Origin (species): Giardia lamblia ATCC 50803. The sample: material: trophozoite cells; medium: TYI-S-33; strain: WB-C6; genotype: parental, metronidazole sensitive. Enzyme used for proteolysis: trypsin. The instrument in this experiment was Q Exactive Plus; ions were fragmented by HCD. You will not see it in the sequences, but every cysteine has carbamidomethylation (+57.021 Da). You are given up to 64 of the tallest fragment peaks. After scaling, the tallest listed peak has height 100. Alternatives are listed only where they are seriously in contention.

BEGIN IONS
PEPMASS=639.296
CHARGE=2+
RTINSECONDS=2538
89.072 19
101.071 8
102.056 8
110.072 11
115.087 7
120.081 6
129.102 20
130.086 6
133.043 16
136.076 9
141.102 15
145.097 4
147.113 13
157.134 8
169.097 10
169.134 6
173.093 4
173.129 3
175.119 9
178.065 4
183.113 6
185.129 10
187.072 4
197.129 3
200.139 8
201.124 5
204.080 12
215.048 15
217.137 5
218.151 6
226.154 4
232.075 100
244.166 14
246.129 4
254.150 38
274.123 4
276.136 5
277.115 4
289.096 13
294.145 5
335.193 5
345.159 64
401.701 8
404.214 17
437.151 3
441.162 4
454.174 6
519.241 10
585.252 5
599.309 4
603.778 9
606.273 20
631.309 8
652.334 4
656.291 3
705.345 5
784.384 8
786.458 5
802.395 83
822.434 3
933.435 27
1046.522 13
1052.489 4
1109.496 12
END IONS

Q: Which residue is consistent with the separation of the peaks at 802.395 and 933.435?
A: The match is methionine (M): gap 131.040, residue mass 131.040.

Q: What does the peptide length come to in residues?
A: It contains 12 residues.

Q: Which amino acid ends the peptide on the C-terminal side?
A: Lysine (K)

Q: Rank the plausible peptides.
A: ACIMPVSN[Deamidated]GEAK
ID confidence: 99%

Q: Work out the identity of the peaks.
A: 102.056 is imm E; 129.102 is y1-H2O; 130.086 is y1-NH3; 133.043 is imm C(cam); 147.113 is y1; 169.134 is int PV-CO; 187.072 is int GE; 197.129 is int PV; 200.139 is y2-H2O; 201.124 is y2-NH3; 204.080 is a2; 218.151 is y2; 232.075 is b2; 246.129 is int CI-CO; 274.123 is int CI; 345.159 is b3; 401.701 is y8^2+; 404.214 is y4; 519.241 is y5; 585.252 is int PVSN[Deamidated]GE; 603.778 is y11^2+; 606.273 is y6; 705.345 is y7; 784.384 is y8-H2O; 802.395 is y8; 933.435 is y9; 1046.522 is y10

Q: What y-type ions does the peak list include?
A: y1, y2, y4, y5, y6, y7, y8, y9, y10 and y11.

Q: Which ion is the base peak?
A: You are looking at b2 at m/z 232.075, which corresponds to the first 2 residues (AC), charge 1+.

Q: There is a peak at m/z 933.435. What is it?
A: mz=933.435; ion=y9; description=the last 9 residues (MPVSNGEAK), charge 1+